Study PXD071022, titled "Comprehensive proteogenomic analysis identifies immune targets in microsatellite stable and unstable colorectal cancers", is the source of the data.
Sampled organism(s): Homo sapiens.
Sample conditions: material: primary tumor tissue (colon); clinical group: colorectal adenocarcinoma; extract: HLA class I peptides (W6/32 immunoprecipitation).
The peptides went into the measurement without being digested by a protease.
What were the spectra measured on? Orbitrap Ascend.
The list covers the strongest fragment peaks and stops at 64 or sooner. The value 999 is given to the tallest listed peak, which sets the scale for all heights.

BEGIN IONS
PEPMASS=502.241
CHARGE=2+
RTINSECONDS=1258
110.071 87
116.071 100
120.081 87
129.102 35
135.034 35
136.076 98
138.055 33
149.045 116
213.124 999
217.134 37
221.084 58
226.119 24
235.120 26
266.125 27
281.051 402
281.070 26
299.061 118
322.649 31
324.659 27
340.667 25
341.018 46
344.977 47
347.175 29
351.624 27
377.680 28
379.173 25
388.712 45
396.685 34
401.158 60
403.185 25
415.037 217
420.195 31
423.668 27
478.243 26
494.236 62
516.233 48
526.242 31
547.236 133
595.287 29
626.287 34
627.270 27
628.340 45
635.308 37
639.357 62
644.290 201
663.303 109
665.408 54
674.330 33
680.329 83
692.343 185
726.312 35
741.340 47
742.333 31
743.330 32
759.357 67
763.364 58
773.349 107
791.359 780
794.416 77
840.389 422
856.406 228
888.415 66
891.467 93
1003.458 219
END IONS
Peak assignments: imm. H at 110.071; y1 at 116.071; imm. F at 120.081; y2 at 213.124; a2 at 217.134; internal QP at 226.119; internal HQ at 266.125; internal PSGH at 379.173; internal HHQ at 403.185; y8-NH3(2+) at 420.195; y4 at 478.243; internal PSGHH at 516.233; b5 at 526.242; a6 at 635.308; internal PSGHHQ at 644.290; b6 at 663.303; y7-H2O at 741.340; y7-NH3 at 742.333; y7 at 759.357; a7 at 763.364; b7-H2O at 773.349; b7 at 791.359; y8 at 856.406; b8 at 888.415
Ranked matches:
- FPSGHHQPP | 99%
Mods: none | Molecular formula: C46H62N14O12 | Theoretical neutral mass: 1002.4672 Da | Explained intensity: 50% | Bond coverage: 6 of 8 | From protein: mRNA decay activator protein ZFP36L2 (ZFP36L2, P47974) | Taxon: Homo sapiens | Order taken from the database: S3-H5